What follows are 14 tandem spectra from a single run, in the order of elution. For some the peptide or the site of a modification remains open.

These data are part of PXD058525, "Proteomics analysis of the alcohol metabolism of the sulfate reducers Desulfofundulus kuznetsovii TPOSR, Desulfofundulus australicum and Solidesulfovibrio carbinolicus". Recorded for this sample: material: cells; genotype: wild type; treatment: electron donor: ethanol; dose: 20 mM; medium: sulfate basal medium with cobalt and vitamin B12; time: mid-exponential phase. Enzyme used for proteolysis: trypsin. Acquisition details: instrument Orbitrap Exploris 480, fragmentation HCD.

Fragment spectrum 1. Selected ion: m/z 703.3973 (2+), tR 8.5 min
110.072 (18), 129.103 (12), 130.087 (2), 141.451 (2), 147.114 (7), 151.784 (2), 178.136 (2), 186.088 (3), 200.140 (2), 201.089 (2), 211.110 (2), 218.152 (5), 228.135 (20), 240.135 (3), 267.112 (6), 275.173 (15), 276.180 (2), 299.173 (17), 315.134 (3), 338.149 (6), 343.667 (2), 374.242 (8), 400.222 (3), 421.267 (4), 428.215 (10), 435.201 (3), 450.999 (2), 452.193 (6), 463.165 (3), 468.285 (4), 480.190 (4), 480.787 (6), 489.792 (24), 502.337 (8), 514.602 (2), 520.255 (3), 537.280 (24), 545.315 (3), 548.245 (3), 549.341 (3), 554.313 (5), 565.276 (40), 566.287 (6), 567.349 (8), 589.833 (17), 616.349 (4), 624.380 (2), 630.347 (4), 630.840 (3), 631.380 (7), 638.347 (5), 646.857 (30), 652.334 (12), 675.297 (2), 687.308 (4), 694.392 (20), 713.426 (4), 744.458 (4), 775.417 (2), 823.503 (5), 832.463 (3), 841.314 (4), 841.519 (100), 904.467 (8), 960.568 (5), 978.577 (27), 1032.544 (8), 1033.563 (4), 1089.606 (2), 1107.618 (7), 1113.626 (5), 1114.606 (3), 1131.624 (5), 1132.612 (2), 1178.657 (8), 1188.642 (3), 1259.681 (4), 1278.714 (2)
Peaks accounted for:
imm(H) 110.072
y1-H2O 129.103
y1-NH3 130.087
y1 147.114
int(NA) 186.088
a2 200.140
int(AE) 201.089
b2-NH3 211.110
y2 218.152
b2 228.135
int(EH) 267.112
y3 275.173
b3 299.173
int(NAE) 315.134
int(AEH) 338.149
y4 374.242
a4 400.222
y8++ 421.267
b4 428.215
int(AEHP) 435.201
int(NAEH) 452.193
int(PIEK) 468.285
y9-H2O++ 480.787
y9++ 489.792
y5 502.337
a5 537.280
b5-NH3 548.245
y10++ 554.313
b5 565.276
int(PIEKV) 567.349
y11++ 589.833
b12++ 630.347
y6 631.380
y12-NH3++ 638.347
y12++ 646.857
precursor-H2O++ 694.392
y7 744.458
b7 775.417
y8-H2O 823.503
y8 841.519
y9-H2O 960.568
y9 978.577
b9 1032.544
y10-H2O 1089.606
y10 1107.618
b10 1131.624
y11 1178.657
b11 1188.642
b12 1259.681
Candidate: INAEHPIEKVGAK (near certain, 99%)
PTMs: none; Elemental formula: C62H104N18O19; Bonds covered: 12 of 12; Residues whose order the peaks leave open: none

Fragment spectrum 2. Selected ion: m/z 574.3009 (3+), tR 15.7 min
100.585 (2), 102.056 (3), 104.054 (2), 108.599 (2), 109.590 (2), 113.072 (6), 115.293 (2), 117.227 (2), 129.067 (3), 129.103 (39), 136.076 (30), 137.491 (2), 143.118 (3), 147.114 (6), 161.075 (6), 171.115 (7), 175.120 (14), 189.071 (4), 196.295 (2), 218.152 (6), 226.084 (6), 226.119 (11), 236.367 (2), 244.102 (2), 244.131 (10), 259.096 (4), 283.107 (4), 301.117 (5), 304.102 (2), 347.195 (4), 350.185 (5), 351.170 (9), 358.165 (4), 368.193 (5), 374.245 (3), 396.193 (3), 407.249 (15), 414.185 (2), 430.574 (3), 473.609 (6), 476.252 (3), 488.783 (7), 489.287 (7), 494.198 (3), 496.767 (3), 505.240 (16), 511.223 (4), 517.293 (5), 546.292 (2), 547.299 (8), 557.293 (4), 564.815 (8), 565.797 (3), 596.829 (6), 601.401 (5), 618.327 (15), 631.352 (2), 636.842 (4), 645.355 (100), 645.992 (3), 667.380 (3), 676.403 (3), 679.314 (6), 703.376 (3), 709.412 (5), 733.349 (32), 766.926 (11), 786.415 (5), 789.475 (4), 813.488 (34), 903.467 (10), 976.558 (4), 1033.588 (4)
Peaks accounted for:
imm(E) 102.056
imm(M) 104.054
a2 161.075
y1 175.120
b2 189.071
b3 304.102
b4-H2O 414.185
y9++ 496.767
y10++ 547.299
y11++ 596.829
y12-NH3++ 636.842
y12++ 645.355
y13++ 709.412
y14++ 766.926
Candidate: GMDKPVTGFSAEAVRR (very likely, 90%)
PTMs: none; Elemental formula: C73H121N23O23S; Bonds covered: 7 of 15; Residues whose order the peaks leave open: G1-M2, G8-R15
Likely also present: ENGIDLSQDR/2 at m/z 573.78, with b3 301.117, y4 505.240, y5 618.327, y8 903.467

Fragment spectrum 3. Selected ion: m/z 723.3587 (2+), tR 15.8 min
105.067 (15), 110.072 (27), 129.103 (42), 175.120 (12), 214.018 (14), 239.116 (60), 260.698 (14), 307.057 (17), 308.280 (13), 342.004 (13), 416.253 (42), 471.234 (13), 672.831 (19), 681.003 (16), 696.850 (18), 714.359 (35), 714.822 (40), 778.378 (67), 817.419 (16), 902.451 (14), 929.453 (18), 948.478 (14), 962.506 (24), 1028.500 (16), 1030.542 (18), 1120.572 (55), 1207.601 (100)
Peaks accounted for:
imm(H) 110.072
y1 175.120
b2 239.116
y12++ 672.831
precursor-H2O++ 714.359
y6 778.378
y8 962.506
y10 1120.572
y11 1207.601
Candidate: THSSAALPEDVYR (near certain, 99%)
PTMs: none; Elemental formula: C62H96N18O22; Bonds covered: 6 of 12; Residues whose order the peaks leave open: S4-A5, A6-L7, P8-Y12

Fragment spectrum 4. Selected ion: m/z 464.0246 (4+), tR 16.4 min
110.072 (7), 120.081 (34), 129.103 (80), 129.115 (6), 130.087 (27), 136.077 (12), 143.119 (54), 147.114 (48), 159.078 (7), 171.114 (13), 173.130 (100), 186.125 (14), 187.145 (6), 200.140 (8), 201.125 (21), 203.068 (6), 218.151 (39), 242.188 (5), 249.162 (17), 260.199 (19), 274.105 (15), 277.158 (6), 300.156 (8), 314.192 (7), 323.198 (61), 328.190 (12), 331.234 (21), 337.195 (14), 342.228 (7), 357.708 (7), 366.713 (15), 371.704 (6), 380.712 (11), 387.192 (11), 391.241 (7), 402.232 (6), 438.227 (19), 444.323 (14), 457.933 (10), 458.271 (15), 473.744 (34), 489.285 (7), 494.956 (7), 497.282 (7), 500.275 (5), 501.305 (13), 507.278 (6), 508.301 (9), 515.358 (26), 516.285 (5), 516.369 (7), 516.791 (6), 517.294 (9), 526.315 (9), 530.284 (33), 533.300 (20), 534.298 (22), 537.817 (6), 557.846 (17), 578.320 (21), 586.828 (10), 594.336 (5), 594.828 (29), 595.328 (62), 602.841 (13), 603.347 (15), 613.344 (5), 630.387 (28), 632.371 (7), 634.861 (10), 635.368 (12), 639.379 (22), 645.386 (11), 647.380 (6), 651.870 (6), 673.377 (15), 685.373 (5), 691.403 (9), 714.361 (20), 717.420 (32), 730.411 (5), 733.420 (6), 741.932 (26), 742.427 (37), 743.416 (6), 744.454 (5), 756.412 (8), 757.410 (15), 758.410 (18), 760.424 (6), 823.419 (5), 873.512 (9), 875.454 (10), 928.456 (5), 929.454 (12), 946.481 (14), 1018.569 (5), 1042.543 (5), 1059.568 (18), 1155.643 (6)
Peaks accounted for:
imm(H) 110.072
imm(F) 120.081
y1-H2O 129.103
y1-NH3 130.087
a2 143.119
y1 147.114
b2 171.114
y2-NH3 277.158
y3 391.241
y12+++ 494.956
y9++ 578.320
b11-NH3++ 595.328
y10++ 634.861
y10++ M+1 635.368
y5 647.380
y11++ 691.403
y12-NH3++ 733.420
y12++ 741.932
y12++ M+1 742.427
y6-NH3 758.410
y8 1018.569
y9 1155.643
Candidate: AVSLTLIHKDQQKPFK (near certain, 99%)
PTMs: none; Elemental formula: C85H141N23O23; Bonds covered: 9 of 15; Residues whose order the peaks leave open: A1-V2, S3-L4, K9-Q11, Q12-K13, P14-F15
Likely also present: GKRPSFSDALIAK/3 at m/z 463.94, with b2 186.125, y2 218.151, y3 331.234, b3 342.228, y4 444.323, y5 515.358, b5 526.315, y6 630.387, y7 717.420, b9 946.481, b10 1059.568

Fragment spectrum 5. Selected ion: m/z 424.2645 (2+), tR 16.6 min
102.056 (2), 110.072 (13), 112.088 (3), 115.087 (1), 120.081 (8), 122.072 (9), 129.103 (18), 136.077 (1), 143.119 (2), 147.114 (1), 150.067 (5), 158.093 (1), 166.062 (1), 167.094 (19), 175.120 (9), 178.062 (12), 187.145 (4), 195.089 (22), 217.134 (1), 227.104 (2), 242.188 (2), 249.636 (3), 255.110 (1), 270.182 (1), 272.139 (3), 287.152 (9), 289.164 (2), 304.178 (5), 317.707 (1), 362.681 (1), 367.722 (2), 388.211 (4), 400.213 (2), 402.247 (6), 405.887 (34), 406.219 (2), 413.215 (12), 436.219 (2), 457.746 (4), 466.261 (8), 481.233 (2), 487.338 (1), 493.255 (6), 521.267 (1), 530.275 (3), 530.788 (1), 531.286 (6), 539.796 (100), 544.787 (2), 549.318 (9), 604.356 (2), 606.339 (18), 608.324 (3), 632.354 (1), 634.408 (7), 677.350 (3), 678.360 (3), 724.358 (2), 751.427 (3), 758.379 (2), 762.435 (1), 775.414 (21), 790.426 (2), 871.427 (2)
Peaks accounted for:
imm(R-NH3) 112.088
imm(F) 120.081
y1-NH3 158.093
y1 175.120
b2 242.188
y2-NH3 272.139
y2 289.164
y6++ 367.722
y3 402.247
y4 549.318
y5 606.339
Candidate: LKGFINR (likely, 65%); alternatively LKLGFNR (long shot, 25%)
Different peptides fit this precursor.

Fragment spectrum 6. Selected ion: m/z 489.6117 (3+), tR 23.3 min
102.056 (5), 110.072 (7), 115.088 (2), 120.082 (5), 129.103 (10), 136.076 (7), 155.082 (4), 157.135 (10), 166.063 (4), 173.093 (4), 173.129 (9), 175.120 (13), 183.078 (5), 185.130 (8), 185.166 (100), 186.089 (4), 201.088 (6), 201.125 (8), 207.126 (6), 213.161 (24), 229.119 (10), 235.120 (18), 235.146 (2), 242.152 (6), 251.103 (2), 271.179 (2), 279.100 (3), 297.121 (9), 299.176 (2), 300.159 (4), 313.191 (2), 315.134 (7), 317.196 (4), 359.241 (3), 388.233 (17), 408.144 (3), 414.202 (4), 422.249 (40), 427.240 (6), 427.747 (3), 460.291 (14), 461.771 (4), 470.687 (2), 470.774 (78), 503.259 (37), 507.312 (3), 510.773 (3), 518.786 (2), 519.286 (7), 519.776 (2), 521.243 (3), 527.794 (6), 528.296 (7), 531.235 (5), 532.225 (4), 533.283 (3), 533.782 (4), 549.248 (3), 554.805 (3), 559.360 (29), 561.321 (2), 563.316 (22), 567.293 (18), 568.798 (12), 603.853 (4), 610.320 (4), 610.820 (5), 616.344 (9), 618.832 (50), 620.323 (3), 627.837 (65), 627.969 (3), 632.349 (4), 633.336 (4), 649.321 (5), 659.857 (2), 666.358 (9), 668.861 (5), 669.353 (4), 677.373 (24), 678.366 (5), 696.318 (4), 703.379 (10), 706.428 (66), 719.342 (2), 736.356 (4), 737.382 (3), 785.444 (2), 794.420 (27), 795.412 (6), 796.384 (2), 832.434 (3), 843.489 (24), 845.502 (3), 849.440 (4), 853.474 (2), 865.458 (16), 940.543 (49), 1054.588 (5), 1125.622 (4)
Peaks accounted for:
imm(E) 102.056
imm(H) 110.072
imm(F) 120.082
int(TA-H2O) 155.082
int(TA) 173.093
int(VT-CO) 173.129
y1 175.120
int(EA-H2O) 183.078
a2 185.166
int(AN) 186.089
int(EA) 201.088
int(VT) 201.125
int(PH-CO) 207.126
b2 213.161
int(VE) 229.119
int(PH) 235.120
y2-NH3 271.179
int(EAN-H2O) 297.121
int(VEA) 300.159
int(EAN) 315.134
y3 359.241
int(VEAN) 414.202
y7++ 422.249
y4 460.291
y8-H2O++ 461.771
y8++ 470.774
y9-H2O++ 518.786
y9-NH3++ 519.286
y9++ 527.794
y9++ M+1 528.296
y10-NH3++ 554.805
y5 559.360
y10++ 563.316
y11-H2O++ 618.832
y11++ 627.837
y12-NH3++ 668.861
y12++ 677.373
y6 706.428
y7 843.489
y8 940.543
y9 1054.588
y10 1125.622
Candidate: LVEANPHFVTALR (near certain, 99%)
PTMs: none; Elemental formula: C67H107N19O18; Bonds covered: 11 of 12; Residues whose order the peaks leave open: A11-L12
Likely also present: IAGAVGFSTR/2 at m/z 489.78, with b2 185.130, b3 242.152, b4 313.191, y5 567.293, y6 666.358, b8 703.379, y8 794.420, y9 865.458

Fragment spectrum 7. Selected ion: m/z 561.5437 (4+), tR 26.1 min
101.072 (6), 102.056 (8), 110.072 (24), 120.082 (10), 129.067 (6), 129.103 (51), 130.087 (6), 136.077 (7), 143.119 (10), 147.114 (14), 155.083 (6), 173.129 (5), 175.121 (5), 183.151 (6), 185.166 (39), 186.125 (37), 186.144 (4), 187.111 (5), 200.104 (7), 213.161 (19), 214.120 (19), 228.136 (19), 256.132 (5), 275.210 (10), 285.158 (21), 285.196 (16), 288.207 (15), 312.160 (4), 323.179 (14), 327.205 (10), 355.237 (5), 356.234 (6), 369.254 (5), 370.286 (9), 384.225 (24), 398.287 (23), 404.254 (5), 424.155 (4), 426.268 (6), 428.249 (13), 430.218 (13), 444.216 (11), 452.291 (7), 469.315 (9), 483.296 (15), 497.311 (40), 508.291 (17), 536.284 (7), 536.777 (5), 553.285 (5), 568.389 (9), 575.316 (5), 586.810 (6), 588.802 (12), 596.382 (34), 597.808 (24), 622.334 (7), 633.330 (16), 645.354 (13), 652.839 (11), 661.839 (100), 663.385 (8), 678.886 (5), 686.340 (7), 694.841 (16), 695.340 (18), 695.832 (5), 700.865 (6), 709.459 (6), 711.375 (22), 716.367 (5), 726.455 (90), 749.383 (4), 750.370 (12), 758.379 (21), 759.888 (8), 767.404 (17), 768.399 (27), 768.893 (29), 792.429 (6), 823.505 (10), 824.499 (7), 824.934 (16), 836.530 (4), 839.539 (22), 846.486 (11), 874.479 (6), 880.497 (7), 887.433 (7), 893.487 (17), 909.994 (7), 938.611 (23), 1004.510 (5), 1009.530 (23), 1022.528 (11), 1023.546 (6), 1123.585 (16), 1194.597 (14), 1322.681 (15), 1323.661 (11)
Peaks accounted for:
imm(E) 102.056
imm(H) 110.072
imm(Y) 136.077
y1 175.121
y2 288.207
y5++ 323.179
y7++ 428.249
b7++ 444.216
y4 508.291
b9++ 536.284
y10++ 586.810
y11++ 622.334
y5 645.354
y12++ 678.886
b12-NH3++ 686.340
b12++ 694.841
b12++ M+1 695.340
b6 750.370
y14-NH3++ 767.404
b7 887.433
Candidate: MREYLGHLATTDPLHGYLR (very likely, 90%)
PTMs: none; Elemental formula: C100H155N29O28S; Bonds covered: 9 of 18; Residues whose order the peaks leave open: M1-G6, T10-D12, P13-L14, G16-Y17
Likely also present: IVGGVAVINVGAATETEMKEKK/4 at m/z 561.81, with y1 147.114, b2 213.161, y2 275.210, b4 327.205, y3 404.254, b6 497.311, b7 596.382, y7 893.487, y8 1022.528, y9 1123.585, y12 1322.681

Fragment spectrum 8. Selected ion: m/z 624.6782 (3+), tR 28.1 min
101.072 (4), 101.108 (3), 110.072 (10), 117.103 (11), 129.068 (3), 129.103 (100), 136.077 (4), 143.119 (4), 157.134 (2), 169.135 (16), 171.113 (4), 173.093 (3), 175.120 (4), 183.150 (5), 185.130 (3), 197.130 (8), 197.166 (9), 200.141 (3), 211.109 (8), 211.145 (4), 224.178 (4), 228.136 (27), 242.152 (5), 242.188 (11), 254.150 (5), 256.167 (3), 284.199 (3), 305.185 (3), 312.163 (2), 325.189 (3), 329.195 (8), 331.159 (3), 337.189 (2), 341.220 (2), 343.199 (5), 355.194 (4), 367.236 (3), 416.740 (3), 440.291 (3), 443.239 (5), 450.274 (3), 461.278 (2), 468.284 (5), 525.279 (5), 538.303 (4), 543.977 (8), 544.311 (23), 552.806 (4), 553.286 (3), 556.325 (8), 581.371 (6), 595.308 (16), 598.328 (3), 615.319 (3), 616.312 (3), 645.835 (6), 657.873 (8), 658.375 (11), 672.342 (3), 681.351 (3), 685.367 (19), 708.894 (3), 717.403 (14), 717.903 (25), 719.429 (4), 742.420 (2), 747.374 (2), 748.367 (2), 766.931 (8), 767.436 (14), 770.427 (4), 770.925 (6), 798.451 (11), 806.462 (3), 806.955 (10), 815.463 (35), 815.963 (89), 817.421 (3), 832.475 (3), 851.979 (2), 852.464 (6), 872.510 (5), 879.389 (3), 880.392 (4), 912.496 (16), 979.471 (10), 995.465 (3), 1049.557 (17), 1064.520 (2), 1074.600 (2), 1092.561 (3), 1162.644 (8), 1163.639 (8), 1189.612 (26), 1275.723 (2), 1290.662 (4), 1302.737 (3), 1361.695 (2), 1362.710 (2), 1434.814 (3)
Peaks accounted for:
imm(Q) 101.072
imm(K) 101.108
imm(H) 110.072
y1-H2O 129.103
imm(Y) 136.077
a2 200.141
b2-NH3 211.109
b2 228.136
y3 305.185
b3 341.220
y5 461.278
y11++ 595.308
y6 598.328
y12++ 645.835
y13-H2O++ 672.342
y13++ 681.351
y7 685.367
y9 979.471
y10 1092.561
y11 1189.612
y12 1290.662
y13 1361.695
y13 M+1 1362.710
Candidate: VQLGIATPLYMSHGVASK (near certain, 99%)
PTMs: none; Elemental formula: C84H138N22O24S; Bonds covered: 11 of 17; Residues whose order the peaks leave open: V1-Q2, G4-I5, Y10-M11, G14-V15, A16-K18
Likely also present: KIPVGTLLHNIELNPGR/3 at m/z 624.37, with y1 175.120, b2 242.188, y3 329.195, y4 443.239, y5 556.325, y7 798.451, y8 912.496, y9 1049.557, y10 1162.644, y11 1275.723

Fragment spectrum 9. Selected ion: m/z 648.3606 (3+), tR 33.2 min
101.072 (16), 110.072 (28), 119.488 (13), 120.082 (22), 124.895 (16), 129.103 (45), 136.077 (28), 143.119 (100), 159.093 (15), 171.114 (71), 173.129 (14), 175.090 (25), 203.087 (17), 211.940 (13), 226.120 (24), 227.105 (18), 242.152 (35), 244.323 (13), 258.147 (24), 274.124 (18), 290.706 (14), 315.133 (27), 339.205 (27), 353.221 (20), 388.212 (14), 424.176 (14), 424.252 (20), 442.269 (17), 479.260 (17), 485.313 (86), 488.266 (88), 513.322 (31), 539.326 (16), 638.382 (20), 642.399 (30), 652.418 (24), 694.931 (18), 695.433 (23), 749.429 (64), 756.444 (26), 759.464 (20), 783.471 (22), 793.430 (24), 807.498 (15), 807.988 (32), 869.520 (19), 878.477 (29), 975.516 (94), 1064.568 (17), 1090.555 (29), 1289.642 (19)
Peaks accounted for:
imm(Q) 101.072
y1-H2O 129.103
imm(Y) 136.077
a2 143.119
b2 171.114
int(PE) 227.105
b3 242.152
y2-NH3 258.147
int(GAAD) 315.133
int(PLQ) 339.205
y8-H2O++ 479.260
y4 485.313
y8++ 488.266
y6 749.429
y15-NH3++ 793.430
y7 878.477
y8 975.516
y9 1090.555
y12 1289.642
Candidate: AVAVSLLGAADPETYPLQK (very likely, 90%)
PTMs: none; Elemental formula: C88H143N21O28; Bonds covered: 8 of 18; Residues whose order the peaks leave open: A1-V2, V4-L7, G8-A10, T14-Y15, P16-K19

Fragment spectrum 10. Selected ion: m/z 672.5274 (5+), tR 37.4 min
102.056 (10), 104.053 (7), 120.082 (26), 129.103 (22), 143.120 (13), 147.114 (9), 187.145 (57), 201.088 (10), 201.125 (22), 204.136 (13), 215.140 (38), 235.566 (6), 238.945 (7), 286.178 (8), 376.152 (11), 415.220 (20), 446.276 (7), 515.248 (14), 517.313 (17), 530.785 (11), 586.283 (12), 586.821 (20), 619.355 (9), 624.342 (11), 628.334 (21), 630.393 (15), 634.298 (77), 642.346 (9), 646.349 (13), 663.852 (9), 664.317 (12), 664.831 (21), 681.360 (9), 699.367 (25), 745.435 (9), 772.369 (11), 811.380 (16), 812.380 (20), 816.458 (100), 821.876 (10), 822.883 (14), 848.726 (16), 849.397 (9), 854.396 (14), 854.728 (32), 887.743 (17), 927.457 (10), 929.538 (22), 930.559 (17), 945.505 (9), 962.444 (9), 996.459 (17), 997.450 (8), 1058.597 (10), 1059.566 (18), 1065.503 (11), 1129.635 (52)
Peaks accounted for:
imm(E) 102.056
imm(M) 104.053
imm(F) 120.082
y1-H2O 129.103
y1 147.114
a2 187.145
y2-NH3 201.125
b2 215.140
int(PYD) 376.152
b7 628.334
y11++ 634.298
b8-H2O 681.360
b8 699.367
y21+++ 811.380
y14++ 821.876
y22+++ 854.396
y22+++ M+1 854.728
b26+++ 927.457
y17++ 996.459
y9-H2O 1065.503
Candidate: ITDIGGAAVEGFVHTTFPYDPSMKNMTEMAK (very likely, 90%)
PTMs: none; Elemental formula: C148H228N36O47S3; Bonds covered: 10 of 30; Residues whose order the peaks leave open: I1-T2, D3-A7, G11-H14, T15-F17, P18-D20, P21-M26, T27-A30
Likely also present: TIAELGEIAASLR/2 at m/z 672.39, with b3 286.178, b4 415.220, y4 446.276, y5 517.313, y8 816.458, y10 1058.597, y11 1129.635

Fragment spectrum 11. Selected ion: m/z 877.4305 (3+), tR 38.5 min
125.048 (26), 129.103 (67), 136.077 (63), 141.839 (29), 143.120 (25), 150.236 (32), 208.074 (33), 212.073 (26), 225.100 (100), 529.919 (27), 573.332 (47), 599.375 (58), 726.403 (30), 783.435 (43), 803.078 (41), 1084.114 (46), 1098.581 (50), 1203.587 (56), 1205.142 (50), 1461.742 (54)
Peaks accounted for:
imm(Y) 136.077
b2 225.100
y6 726.403
y7 783.435
y10 1098.581
y23++ 1203.587
y13 1461.742
Candidate: SHPTFGGDADLATYVDSLGPHLGFR (toss-up, 60%)

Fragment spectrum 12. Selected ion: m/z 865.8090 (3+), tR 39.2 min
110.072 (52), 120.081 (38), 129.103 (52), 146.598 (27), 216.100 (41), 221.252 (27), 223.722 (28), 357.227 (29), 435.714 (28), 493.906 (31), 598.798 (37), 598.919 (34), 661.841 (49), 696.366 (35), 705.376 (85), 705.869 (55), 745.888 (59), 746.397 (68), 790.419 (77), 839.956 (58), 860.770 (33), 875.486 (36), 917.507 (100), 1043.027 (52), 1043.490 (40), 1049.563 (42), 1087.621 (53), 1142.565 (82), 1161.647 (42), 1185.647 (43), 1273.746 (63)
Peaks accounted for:
imm(H) 110.072
b12++ 661.841
b13-H2O++ 696.366
b13++ 705.376
b14-H2O++ 745.888
b14-NH3++ 746.397
b15++ 790.419
b16++ 839.956
b17++ 875.486
y9 917.507
y11 1087.621
b11 1185.647
Candidate: GYGLRPGELLEHSVAVAVASETLAR (toss-up, 60%)

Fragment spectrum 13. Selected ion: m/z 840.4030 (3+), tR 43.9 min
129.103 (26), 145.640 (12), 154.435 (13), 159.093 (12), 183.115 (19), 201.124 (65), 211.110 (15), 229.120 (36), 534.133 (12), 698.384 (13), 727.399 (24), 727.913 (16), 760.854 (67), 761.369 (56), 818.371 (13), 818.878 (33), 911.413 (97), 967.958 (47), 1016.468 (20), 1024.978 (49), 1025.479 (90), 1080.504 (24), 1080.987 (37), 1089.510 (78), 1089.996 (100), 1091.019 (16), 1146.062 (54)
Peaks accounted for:
imm(W) 159.093
a2 201.124
b2-H2O 211.110
b2 229.120
b6 698.384
y11++ 760.854
y12++ 818.371
y13++ 911.413
y14++ 967.958
y15-NH3++ 1016.468
y15++ 1024.978
y15++ M+1 1025.479
y16-H2O++ 1080.504
y16-NH3++ 1080.987
y16++ 1089.510
y17++ 1146.062
Candidate: EVIENIWDWWMEEGKNRER (very likely, 90%)
PTMs: none; Elemental formula: C112H163N31O34S; Bonds covered: 7 of 18; Residues whose order the peaks leave open: E1-V2, W9-R19

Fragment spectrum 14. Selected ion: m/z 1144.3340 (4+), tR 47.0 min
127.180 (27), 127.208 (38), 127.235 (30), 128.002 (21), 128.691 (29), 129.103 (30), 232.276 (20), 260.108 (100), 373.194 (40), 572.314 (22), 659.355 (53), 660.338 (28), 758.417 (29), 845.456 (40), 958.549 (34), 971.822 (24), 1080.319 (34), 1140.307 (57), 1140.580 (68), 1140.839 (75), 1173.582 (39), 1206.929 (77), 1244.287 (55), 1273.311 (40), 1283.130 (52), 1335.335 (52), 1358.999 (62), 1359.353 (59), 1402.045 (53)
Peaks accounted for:
b2 260.108
b3 373.194
y6 659.355
y7 758.417
y8 845.456
y9 958.549
b10-H2O 1140.580
Candidate: MQIKAEEISQIIEQQIQHYESRVEMSETGTVLSVGDQIAR (toss-up, 60%)